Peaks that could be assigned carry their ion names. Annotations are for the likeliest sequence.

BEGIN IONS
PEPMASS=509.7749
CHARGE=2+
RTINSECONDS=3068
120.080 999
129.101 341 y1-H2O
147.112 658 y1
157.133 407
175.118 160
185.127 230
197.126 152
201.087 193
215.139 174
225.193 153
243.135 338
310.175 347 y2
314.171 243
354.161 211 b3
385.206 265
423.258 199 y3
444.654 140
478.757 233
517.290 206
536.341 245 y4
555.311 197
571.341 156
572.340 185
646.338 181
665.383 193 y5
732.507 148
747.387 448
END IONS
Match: [Gln->pyro-Glu]-QELEILYK
ID confidence: high, 99%
Precursor mass error: -3.0 ppm
Intensity explained: 30%
Backbone bonds with an ion: 5 of 7
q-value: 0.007
Source protein: Protein mago nashi homolog (mag-1, P49029)
Taxon: Caenorhabditis elegans
Residues the ladder does not order: Q1-L3

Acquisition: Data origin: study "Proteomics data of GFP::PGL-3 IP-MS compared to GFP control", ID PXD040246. Sample species: Caenorhabditis elegans. Sample conditions: material: embryos; treatment: heat stress (26 °C); extract: GFP-Trap immunoprecipitation. Digestion protease: trypsin. The instrument in this experiment was Orbitrap Exploris 480; ions were fragmented by HCD.